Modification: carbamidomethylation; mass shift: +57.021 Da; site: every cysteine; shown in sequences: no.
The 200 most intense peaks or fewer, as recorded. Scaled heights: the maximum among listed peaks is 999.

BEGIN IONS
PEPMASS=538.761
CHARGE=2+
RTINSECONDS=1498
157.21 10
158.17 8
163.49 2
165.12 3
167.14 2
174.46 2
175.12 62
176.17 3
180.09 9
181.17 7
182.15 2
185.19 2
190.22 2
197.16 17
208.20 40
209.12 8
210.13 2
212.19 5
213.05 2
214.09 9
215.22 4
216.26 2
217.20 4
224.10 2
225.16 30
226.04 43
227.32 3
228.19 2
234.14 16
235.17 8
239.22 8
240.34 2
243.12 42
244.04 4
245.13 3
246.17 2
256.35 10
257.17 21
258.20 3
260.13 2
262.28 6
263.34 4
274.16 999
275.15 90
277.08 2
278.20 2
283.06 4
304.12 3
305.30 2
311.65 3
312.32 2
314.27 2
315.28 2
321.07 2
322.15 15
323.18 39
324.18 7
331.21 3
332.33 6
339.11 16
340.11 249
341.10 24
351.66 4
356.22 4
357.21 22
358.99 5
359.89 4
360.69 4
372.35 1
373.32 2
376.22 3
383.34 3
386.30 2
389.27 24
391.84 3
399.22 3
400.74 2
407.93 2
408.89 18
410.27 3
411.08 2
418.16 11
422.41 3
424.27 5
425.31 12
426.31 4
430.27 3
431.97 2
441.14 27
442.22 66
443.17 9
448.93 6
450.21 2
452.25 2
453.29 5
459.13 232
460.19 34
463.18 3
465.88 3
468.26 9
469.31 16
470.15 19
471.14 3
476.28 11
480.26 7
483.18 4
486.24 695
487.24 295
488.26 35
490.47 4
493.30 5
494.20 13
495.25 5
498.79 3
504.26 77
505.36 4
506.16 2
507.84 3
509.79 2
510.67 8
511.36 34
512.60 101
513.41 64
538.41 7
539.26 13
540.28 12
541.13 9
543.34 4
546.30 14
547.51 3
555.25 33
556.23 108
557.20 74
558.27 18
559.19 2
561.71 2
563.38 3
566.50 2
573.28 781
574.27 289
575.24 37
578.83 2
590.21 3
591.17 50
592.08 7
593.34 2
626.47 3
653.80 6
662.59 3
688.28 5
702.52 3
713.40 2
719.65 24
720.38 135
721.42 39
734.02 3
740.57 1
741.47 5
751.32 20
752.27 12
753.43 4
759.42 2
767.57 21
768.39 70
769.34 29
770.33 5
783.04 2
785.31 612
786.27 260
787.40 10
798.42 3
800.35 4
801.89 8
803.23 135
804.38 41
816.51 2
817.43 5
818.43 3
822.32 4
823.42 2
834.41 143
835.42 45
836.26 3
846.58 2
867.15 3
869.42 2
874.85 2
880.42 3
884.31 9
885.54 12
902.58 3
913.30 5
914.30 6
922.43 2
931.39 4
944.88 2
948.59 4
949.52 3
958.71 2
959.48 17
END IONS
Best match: QNNFSPDVR
Assignment confidence: confident, 99%
Theoretical neutral mass: 1075.5047 Da; Bond coverage: 7 of 8
Annotated peaks: 175.12: y1 | 225.16: b2-H2O | 226.04: b2-NH3 | 243.12: b2 | 257.17: y2-NH3 | 274.16: y2 | 340.11: b3-NH3 | 357.21: b3 | 389.27: y3 | 486.24: y4 | 487.24: y4 isotope | 504.26: b4 | 505.36: b4 isotope | 555.25: y5-H2O | 556.23: y5-NH3 | 573.28: y5 | 574.27: y5 isotope | 591.17: b5 | 592.08: b5 isotope | 720.38: y6 | 721.42: y6 isotope | 785.31: b7-H2O | 803.23: b7 | 804.38: b7 isotope | 834.41: y7 | 835.42: y7 isotope

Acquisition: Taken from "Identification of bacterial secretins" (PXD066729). Sample conditions: organism: Limnospira platensis (Arthrospira platensis); material: cell envelope. Proteins were proteolysed with trypsin. Run on LTQ Orbitrap Elite, fragmented with CID. The fragment scans are low resolution (about ±0.5 m/z).